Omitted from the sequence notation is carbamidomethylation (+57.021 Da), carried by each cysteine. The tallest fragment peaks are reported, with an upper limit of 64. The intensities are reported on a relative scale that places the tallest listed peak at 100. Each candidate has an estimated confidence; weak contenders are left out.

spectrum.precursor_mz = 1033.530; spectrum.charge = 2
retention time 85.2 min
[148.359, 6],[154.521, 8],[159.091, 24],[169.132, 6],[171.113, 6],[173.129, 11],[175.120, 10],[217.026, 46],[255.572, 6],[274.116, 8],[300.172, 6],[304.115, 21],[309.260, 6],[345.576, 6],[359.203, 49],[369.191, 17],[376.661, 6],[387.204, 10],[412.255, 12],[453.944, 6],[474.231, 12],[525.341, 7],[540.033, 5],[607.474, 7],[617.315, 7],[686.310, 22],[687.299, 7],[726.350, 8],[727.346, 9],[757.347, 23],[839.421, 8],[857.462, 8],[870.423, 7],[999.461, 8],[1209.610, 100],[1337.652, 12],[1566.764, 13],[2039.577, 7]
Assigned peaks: 175.120 = y(1) +R; 359.203 = y(3) +PS; 474.231 = y(4) +D; 686.310 = y(6) +PD; 757.347 = y(7) +A; 870.423 = y(8) +I; 999.461 = y(9) +E; 1209.610 = y(11) +PI; 1566.764 = y(15); 387.204 = b(3) +ISW; 857.462 = b(8); 369.191 = b(3)-H2O; 173.129 = a(2); 300.172 = internal WL; 159.091 = Imm-W
Call: ISWLSNGVPIEIAPDDPSR
Estimated confidence: 99%
Other possibilities: -
Molecular formula: C92H144N24O30
Theoretical neutral mass: 2065.0480 Da
Intensity explained: 59%
Bonds covered: 10 of 18
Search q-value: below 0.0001
Protein: Neuronal cell adhesion molecule (NRCAM, A0A3Q1M3L7)
Protein positions: 386-404
Observed mass: 2065.045 Da
Order not fixed by the main ion series: I1-W3, S5-V8, P9-I10, P14-D15, P17-S18

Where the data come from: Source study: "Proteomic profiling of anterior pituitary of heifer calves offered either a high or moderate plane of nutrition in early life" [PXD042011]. Species: Bos taurus. The sample: material: anterior pituitary; time: 21 weeks of age. enzyme=trypsin. Instrument = Q Exactive HF; fragmentation = HCD.